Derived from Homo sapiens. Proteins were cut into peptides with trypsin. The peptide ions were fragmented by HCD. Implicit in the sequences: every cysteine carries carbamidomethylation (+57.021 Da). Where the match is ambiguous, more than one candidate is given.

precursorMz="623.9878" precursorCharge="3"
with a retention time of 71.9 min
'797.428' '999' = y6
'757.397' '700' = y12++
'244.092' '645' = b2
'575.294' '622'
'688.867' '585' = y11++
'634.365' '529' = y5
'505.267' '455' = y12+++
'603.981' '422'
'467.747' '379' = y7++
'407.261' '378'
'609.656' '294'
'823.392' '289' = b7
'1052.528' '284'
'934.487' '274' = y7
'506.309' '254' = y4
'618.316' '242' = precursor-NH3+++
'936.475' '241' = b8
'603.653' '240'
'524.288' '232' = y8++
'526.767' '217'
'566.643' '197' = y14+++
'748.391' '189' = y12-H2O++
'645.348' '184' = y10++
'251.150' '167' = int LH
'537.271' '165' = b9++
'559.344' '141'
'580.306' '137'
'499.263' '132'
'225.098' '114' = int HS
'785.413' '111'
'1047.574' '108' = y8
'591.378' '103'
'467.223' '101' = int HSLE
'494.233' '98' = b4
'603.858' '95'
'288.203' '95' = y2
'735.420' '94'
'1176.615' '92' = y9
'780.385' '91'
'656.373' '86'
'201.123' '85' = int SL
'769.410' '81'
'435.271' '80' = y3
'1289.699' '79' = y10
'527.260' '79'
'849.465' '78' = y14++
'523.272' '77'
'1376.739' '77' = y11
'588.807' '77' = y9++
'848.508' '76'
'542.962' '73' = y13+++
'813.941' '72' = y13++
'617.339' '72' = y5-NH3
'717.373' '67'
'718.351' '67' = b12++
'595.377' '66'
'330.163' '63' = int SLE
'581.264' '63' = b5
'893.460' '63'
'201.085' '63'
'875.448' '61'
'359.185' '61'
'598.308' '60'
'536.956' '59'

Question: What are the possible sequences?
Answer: (carb)-Q(deam)ALHSLELHYQAFLR, firm, 99%